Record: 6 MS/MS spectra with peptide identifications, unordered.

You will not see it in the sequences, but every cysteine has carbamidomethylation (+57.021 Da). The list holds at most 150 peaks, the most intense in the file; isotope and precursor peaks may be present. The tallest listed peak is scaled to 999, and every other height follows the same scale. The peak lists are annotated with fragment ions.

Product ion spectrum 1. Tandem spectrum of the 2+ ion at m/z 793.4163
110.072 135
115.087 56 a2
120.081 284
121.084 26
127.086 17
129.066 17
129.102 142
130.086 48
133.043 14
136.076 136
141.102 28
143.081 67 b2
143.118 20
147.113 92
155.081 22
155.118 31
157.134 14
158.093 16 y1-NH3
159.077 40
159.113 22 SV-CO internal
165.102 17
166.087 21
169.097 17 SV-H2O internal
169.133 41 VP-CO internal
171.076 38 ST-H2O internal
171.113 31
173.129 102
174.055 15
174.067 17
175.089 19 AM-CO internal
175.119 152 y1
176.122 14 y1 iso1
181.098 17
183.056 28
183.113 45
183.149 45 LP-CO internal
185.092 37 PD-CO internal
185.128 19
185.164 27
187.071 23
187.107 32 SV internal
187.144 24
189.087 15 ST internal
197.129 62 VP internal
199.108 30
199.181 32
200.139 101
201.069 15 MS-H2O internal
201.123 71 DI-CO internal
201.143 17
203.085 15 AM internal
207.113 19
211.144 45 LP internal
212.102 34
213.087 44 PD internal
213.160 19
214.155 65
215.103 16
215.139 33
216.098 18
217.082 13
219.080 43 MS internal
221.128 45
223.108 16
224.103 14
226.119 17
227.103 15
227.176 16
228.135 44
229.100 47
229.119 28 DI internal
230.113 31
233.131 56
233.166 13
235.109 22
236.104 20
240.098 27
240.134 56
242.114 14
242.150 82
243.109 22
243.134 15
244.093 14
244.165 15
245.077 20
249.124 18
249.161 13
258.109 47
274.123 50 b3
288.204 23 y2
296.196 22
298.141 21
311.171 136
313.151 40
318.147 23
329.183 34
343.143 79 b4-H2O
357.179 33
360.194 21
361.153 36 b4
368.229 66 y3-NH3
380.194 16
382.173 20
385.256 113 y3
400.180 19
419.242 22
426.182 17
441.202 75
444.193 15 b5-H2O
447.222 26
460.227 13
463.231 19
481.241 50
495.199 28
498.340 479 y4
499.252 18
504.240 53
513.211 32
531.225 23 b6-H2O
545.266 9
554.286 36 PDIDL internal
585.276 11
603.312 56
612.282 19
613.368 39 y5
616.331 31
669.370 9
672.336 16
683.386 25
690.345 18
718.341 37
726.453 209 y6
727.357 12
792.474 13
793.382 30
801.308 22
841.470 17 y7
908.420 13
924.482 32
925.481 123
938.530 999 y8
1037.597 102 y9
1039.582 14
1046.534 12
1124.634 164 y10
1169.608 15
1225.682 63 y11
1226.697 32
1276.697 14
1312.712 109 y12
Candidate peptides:
#1 AAMSTSVPDIDLPLR (near certain, 99%)
Theoretical neutral mass: 1584.8181 Da; Order taken from the database: none

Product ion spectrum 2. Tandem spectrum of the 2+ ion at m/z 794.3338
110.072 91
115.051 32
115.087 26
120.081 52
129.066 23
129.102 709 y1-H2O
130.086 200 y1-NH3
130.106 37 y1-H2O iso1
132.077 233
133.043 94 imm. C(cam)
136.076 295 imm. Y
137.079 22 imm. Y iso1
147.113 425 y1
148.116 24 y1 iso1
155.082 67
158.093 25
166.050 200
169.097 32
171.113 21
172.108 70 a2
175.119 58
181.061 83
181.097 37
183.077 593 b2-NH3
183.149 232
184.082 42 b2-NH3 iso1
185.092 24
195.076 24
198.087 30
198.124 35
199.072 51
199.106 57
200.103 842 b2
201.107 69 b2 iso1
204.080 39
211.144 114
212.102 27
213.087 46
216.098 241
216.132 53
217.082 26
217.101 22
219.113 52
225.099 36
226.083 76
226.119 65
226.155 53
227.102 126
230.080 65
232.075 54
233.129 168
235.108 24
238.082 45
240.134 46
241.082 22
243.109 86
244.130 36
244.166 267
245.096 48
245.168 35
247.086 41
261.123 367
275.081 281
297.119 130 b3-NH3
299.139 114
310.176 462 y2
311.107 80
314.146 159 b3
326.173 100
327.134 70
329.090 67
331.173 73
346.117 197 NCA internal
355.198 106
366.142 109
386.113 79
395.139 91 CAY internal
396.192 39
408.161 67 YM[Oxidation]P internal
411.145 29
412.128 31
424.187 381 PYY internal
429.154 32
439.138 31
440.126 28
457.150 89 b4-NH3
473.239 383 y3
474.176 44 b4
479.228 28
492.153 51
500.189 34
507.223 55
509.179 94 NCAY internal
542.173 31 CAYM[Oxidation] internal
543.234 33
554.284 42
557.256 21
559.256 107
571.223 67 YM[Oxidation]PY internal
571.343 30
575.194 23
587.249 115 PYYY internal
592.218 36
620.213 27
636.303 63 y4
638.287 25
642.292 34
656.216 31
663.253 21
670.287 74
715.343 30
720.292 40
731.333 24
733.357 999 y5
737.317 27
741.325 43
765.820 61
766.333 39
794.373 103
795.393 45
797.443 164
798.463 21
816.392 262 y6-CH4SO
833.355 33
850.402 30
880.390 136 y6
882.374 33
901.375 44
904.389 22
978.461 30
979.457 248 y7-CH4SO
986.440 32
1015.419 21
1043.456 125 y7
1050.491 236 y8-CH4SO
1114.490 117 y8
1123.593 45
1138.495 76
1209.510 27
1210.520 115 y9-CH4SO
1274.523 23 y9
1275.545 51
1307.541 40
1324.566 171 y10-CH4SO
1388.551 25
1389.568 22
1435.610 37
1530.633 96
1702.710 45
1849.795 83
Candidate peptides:
#1 AQNCAYM[Oxidation]PYYYK (near certain, 99%)
Theoretical neutral mass: 1586.6534 Da; Order taken from the database: A1-Q2

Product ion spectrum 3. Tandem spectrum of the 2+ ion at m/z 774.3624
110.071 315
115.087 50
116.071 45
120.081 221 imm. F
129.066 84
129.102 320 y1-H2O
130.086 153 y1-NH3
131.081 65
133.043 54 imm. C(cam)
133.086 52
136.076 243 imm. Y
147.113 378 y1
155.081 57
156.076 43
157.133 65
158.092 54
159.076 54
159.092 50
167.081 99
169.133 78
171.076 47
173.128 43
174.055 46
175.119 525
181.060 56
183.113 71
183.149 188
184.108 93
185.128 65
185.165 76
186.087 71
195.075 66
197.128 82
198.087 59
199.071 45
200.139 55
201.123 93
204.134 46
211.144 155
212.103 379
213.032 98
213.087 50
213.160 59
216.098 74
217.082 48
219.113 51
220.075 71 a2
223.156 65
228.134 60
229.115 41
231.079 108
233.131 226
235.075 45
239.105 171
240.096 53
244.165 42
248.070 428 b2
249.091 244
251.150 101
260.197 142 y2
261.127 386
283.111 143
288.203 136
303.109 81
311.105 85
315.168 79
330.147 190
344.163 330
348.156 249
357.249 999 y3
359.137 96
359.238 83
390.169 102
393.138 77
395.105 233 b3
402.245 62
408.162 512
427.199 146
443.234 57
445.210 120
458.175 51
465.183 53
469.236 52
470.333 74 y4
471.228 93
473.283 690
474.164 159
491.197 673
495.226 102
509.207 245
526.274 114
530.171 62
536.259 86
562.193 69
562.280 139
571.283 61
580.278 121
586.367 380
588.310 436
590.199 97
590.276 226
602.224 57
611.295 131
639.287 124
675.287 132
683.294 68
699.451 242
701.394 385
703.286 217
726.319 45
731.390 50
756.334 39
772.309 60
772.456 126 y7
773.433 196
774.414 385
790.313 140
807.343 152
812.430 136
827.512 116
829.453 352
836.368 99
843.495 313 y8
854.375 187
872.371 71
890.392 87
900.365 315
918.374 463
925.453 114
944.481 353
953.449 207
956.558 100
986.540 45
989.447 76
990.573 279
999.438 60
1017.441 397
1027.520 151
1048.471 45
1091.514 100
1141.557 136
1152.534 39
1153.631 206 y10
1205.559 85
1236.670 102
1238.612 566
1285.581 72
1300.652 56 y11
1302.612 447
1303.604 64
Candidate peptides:
#1 SCM[Oxidation]YFASNTLPLK (near certain, 99%)
Theoretical neutral mass: 1546.7160 Da; Order taken from the database: S1-C2, Y4-F5, S7-T9

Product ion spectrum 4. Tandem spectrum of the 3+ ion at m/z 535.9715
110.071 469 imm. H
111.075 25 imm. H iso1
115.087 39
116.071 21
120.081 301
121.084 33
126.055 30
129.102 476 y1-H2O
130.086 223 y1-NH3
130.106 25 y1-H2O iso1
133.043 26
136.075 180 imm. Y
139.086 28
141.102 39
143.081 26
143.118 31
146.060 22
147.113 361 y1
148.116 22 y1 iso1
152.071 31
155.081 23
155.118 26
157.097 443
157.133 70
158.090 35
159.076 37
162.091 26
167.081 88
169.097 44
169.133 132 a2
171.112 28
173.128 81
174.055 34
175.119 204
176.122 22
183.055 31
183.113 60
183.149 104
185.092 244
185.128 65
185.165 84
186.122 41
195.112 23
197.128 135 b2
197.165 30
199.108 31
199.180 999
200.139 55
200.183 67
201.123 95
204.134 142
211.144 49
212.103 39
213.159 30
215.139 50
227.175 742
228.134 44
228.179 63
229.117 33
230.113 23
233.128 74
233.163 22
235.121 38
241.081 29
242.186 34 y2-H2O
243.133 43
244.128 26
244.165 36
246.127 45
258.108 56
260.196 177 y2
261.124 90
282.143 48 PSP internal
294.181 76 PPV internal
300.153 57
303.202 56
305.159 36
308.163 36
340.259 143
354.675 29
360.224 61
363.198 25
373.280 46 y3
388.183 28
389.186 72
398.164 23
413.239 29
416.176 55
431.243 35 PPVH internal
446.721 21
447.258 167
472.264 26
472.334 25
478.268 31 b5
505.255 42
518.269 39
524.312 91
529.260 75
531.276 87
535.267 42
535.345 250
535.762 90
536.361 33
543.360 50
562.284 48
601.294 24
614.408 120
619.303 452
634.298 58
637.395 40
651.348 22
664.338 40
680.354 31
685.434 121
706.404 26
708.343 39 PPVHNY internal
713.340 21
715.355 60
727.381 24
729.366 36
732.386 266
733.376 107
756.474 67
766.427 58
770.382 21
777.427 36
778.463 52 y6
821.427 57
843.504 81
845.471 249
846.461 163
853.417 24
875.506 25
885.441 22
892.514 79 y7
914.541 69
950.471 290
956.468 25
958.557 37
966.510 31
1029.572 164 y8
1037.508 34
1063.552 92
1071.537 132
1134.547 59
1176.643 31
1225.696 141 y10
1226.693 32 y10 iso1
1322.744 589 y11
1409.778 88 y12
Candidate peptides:
#1 VPSPPVHNYIEILK (near certain, 99%)
Theoretical neutral mass: 1604.8926 Da; Order taken from the database: V1-P2, Y9-E11

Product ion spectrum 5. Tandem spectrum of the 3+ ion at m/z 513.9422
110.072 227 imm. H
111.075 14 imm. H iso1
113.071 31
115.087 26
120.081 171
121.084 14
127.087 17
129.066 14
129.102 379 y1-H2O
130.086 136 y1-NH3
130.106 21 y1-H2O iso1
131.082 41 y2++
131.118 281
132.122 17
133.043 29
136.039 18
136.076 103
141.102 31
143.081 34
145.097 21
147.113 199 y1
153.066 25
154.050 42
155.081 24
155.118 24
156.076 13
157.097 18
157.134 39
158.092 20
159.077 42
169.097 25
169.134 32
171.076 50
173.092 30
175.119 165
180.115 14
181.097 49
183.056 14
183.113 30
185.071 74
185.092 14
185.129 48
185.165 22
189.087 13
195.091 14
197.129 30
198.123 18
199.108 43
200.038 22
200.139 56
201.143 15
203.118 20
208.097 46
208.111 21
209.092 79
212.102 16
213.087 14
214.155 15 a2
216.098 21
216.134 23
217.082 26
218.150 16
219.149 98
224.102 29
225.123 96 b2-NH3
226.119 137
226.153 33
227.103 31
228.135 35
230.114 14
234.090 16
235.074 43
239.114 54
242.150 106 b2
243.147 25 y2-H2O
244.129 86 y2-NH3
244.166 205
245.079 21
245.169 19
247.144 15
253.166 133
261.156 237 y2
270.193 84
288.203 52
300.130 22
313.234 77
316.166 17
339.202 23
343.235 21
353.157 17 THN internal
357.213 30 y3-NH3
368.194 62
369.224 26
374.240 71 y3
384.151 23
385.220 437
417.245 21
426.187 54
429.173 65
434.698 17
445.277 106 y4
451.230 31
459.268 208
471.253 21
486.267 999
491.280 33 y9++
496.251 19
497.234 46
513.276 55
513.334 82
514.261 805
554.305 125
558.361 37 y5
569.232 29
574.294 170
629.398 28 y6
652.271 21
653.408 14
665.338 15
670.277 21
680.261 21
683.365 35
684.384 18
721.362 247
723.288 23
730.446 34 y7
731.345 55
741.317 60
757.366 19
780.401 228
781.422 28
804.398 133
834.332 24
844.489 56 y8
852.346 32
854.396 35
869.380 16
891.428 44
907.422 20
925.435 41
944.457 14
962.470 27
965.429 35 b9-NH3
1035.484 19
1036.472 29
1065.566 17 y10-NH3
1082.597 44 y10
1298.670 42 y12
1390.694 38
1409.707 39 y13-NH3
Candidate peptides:
#1 LQTDTHNTAIALNK (near certain, 99%)
Theoretical neutral mass: 1538.8053 Da; Order taken from the database: L1-Q2, T3-D4

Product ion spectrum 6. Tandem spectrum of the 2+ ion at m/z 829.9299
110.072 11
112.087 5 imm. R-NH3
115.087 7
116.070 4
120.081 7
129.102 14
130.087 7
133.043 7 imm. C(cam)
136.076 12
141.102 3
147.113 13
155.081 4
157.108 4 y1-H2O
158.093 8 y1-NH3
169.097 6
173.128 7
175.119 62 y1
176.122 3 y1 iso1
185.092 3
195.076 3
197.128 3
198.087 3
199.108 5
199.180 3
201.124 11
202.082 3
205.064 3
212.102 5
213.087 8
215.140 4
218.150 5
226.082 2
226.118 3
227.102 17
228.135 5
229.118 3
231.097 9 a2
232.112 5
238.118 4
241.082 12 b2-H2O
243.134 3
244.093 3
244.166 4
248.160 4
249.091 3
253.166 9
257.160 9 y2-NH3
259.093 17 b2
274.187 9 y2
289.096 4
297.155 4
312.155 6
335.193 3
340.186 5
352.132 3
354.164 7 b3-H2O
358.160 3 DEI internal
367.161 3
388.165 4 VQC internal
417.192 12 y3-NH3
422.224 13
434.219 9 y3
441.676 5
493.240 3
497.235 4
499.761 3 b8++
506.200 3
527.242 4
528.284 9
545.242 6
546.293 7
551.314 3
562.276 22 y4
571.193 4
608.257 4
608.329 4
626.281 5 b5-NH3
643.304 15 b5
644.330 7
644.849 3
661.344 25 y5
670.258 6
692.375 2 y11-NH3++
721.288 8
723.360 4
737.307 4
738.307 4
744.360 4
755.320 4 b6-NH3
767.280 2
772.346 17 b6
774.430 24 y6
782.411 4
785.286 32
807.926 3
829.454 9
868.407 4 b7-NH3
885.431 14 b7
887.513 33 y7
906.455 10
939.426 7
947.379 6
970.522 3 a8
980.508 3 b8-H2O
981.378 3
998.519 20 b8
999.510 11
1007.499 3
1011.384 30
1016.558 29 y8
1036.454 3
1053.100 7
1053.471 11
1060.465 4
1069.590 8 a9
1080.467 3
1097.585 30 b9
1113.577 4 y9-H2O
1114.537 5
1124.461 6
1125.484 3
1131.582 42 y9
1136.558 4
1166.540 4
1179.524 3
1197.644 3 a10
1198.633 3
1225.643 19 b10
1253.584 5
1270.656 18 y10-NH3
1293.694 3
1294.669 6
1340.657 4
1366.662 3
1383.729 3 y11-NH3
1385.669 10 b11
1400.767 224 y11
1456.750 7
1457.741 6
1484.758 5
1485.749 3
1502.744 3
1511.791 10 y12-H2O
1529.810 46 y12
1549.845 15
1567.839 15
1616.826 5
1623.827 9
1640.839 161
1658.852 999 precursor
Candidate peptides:
#1 EELRDEILVQCVR (near certain, 99%)
Theoretical neutral mass: 1657.8458 Da; Order taken from the database: L3-R4

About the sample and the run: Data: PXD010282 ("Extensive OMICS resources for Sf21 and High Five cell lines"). Species in the dataset: Spodoptera frugiperda and Trichoplusia ni. Proteins were proteolysed with trypsin. Processing: isotope clusters collapsed and converted to charge 1; other peaks left as measured.